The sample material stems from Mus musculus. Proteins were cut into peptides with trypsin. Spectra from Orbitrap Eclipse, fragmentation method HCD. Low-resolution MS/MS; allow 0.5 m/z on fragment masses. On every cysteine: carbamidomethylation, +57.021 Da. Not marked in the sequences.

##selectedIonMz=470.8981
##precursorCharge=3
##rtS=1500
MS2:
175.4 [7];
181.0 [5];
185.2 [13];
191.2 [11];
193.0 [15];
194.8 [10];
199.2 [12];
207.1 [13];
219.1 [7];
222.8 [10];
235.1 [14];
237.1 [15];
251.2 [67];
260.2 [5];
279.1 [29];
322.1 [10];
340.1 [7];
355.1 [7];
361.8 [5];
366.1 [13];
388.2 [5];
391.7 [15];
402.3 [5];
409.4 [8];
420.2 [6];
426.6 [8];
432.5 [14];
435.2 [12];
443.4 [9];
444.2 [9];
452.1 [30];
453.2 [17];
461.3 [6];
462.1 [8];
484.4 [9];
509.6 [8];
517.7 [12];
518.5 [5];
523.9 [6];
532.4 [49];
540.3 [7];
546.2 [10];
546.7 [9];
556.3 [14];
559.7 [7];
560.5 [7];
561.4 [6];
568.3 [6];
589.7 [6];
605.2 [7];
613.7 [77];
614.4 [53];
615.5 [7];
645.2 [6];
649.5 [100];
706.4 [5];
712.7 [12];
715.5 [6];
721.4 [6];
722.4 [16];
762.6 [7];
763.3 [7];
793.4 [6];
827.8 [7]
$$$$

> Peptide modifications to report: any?
No.

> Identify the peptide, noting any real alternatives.
1) LAYCQSEDLRR (prob. 99%)

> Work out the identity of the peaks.
mz,ion
185.2,b2
222.8,y3 2+
388.2,y6 2+
443.4,y7-H2O 2+
444.2,y3
452.1,y7 2+
484.4,b8 2+
532.4,y8 2+
613.7,y9 2+
649.5,y10 2+

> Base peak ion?
m/z 649.5: y10 2+, the last 10 residues (AYCQSEDLRR), charge 2+.